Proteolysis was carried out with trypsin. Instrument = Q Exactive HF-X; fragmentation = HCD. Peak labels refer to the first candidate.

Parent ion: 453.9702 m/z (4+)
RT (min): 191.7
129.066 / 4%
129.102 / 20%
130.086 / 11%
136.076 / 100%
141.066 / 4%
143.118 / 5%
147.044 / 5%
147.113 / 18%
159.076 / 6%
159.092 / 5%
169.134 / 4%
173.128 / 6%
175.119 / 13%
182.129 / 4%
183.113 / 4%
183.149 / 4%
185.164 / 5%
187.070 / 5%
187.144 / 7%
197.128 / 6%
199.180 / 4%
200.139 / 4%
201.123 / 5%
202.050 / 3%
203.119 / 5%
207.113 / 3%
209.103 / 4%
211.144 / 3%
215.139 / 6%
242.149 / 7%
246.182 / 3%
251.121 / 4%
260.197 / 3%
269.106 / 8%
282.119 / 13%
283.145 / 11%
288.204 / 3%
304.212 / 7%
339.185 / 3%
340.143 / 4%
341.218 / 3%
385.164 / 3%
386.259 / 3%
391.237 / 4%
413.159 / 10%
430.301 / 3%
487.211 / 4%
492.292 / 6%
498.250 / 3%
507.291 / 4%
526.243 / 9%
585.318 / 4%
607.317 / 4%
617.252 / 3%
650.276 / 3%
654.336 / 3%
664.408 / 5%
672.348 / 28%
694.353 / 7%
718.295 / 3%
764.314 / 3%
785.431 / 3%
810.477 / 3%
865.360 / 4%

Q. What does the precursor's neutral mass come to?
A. The calculation (m/z − 1.00728) × 4 returns 1811.852 Da.

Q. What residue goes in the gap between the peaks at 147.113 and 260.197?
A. Gap: 113.084 | Match: leucine or isoleucine (L/I) | Residue mass: 113.084

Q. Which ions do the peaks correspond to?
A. 147.113 [y1], 260.197 [y2], 391.237 [y3], 585.318 [y5], 672.348 [y6], 785.431 [y7], 650.276 [b5], 129.102 [y1-H2O], 130.086 [y1-NH3], 654.336 [y6-H2O], 283.145 [a2], 173.128 [internal IS-CO], 183.113 [internal IS-H2O], 187.144 [internal TI-CO], 197.128 [internal TI-H2O], 201.123 [internal IS], 209.103 [internal HA], 215.139 [internal TI], 269.106 [internal MH], 282.119 [internal SGH], 340.143 [internal MHA], 413.159 [internal SGHM], 487.211 [internal FMHA], 136.076 [Imm-Y]

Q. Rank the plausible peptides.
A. YFMHAYNTISGHMLK
Assignment confidence: firm
Other candidates: none in contention

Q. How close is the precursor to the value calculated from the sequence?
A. From the calculated m/z, 453.9695, an error of +1.6 ppm follows.

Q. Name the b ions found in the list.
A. b5.

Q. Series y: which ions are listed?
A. y1, y2, y3, y5, y6 and y7.